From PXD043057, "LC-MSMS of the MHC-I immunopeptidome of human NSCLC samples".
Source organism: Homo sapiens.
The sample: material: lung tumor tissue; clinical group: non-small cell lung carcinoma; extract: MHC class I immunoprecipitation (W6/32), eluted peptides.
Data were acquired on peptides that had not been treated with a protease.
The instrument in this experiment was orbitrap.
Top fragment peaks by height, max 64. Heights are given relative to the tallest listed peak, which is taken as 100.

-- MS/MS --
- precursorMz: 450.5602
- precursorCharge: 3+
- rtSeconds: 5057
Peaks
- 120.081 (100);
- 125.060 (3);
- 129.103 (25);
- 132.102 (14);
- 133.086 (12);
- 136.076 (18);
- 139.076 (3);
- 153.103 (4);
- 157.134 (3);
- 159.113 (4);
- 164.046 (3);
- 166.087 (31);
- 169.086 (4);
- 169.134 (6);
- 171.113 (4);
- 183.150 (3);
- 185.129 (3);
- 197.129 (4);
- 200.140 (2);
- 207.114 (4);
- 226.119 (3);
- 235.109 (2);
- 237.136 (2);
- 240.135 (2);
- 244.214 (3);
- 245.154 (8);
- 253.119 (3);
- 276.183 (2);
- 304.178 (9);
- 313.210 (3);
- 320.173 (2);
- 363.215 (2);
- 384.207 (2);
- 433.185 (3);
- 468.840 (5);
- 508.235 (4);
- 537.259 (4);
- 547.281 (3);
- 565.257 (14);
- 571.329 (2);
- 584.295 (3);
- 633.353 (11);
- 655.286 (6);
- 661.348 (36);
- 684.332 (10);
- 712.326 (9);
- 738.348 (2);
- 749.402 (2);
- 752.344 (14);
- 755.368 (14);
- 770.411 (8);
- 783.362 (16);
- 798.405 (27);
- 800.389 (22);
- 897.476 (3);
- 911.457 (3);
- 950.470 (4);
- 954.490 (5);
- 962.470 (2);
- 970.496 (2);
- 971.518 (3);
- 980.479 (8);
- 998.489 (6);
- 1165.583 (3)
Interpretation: RYMGGFAKSVSF
How sure: 0.99
Modifications: none
Mass error: -0.8 ppm
Intensity explained: 46%
Bond coverage: 9 of 11
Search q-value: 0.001
From protein: NADH dehydrogenase [ubiquinone] 1 beta subcomplex subunit 3 (NDUFB3, O43676)
Position in protein: 52-63
Species: Homo sapiens
Observed mass: 1348.659 Da
Residues the ladder does not order: R1-Y2, M3-G4
Explained peaks:
- imm. F, 120.08
- imm. Y, 136.08
- y1, 166.09
- int(AK), 200.14
- y2-H2O, 235.11
- y2, 253.12
- b2, 320.17
- y7-H2O^2+, 384.21
- b4, 508.24
- a5, 537.26
- b5, 565.26
- a6, 684.33
- b6, 712.33
- a7, 755.37
- b7, 783.36
- b8, 911.46
- a9, 970.50
- b9-H2O, 980.48
- b9, 998.49